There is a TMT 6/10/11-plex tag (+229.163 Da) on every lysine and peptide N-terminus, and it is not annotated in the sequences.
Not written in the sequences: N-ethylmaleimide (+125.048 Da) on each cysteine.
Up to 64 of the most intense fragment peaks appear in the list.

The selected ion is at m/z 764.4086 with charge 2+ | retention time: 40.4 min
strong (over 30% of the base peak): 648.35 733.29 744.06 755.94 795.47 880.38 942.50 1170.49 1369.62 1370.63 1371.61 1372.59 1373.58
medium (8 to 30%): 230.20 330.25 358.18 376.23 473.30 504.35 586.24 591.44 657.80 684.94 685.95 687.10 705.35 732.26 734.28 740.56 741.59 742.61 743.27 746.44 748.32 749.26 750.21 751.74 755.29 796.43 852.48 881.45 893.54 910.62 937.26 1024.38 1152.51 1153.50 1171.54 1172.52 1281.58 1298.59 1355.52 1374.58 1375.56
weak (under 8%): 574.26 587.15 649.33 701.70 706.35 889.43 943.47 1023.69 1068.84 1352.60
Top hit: QCFFGSQK
Assignment confidence: 99%
Mods: only the fixed ones; Elemental formula: C64[13C]8H108N14[15N]2O18S; Calculated monoisotopic mass: 1526.7957 Da; Mass error: +4.5 ppm; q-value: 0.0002; From protein: Fibronectin type III domain-containing protein 3B (Fndc3b, Q6NWW9); Neutral mass: 1526.803 Da; Order taken from the database: none
What each peak is: 376.23 = y1 +K, 504.35 = y2 +Q, 591.44 = y3 +S, 648.35 = y4 +G, 795.47 = y5 +F, 942.50 = y6 +F, 1170.49 = y7 +C, 358.18 = b1 +Q, 586.24 = b2 +C, 733.29 = b3 +F, 880.38 = b4 +F, 937.26 = b5 +G, 1024.38 = b6 +S, 1152.51 = b7 +Q, 574.26 = y3-NH3, 330.25 = a1, 705.35 = a3, 755.29 = p-H2O++, 587.15 = b2 iso1, 649.33 = y4 iso1, 734.28 = b3 iso1, 796.43 = y5 iso1, 881.45 = b4 iso1, 943.47 = y6 iso1, 1171.54 = y7 iso1

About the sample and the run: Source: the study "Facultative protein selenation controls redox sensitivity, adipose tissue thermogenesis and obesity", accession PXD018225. The sample comes from Mus musculus. Proteins were digested with trypsin. Peptides were fragmented with CID and the spectra were recorded on LTQ Orbitrap Velos. Fragment masses are of low resolution, good to about 0.5 m/z.